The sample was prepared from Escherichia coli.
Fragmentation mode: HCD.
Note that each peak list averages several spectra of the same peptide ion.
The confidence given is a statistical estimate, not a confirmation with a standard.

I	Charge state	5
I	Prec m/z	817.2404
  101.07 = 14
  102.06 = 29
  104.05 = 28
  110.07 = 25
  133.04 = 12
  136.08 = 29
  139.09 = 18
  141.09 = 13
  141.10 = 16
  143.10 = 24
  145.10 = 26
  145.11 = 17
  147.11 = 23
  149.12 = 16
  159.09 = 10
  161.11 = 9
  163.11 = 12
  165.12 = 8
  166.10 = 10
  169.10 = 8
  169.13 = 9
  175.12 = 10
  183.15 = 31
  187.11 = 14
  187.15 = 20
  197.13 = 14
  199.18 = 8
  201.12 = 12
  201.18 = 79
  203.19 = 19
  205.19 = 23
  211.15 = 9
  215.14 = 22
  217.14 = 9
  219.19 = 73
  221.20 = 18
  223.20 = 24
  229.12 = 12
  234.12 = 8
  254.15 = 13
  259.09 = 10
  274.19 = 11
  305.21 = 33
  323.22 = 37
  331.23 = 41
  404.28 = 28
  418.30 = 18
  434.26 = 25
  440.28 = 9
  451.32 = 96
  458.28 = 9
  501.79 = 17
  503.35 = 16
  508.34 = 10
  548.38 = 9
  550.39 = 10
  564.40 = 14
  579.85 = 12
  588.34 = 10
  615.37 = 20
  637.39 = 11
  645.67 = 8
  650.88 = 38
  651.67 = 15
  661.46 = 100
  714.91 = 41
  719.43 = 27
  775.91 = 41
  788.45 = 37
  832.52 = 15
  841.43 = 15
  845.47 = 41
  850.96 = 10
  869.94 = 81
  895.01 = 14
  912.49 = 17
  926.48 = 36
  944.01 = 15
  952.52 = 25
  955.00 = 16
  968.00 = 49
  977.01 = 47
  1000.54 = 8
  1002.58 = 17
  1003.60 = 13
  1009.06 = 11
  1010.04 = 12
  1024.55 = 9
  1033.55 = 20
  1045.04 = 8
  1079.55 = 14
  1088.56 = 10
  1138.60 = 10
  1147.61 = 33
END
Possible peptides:
- [iTRAQ8plex]-ELEETIRPYDMGITLLDVNFQAARPPEEVK[iTRAQ8plex], confident, 99%
Mods: an iTRAQ 8-plex tag on the N-terminus and an iTRAQ 8-plex tag on K30 | Elemental formula: C168[13C]14H293N45[15N]2O56S | Bond coverage: 19 of 29 | Order not shown by the fragments: L2-R7, P8-D10, P25-E28
Peak assignments:
101.07,immonium Q
102.06,immonium E
104.05,immonium M
136.08,immonium Y
187.15,int(TI-28)
197.13,int(TI-18)
201.12,int(LD-28)
215.14,int(TI)
229.12,int(LD)
259.09,int(EE)
305.21,intact tag
434.26,b1
451.32,y1
501.79,y6^2+
550.39,y2
579.85,y7^2+
588.34,b7^2+
615.37,y8^2+
650.88,y9^2+
714.91,y10^2+
775.91,b10^2+
788.45,y11^2+
841.43,b11^2+
845.47,y12^2+
869.94,b12^2+
895.01,y13^2+
926.48,b13^2+
944.01,y14-17^2+
952.52,y14^2+
968.00,b14-18^2+
977.01,b14^2+
1002.58,y6
1003.60,y6 13C
1009.06,y15^2+
1024.55,b15-18^2+
1033.55,b15^2+
1138.60,b17-18^2+
1147.61,b17^2+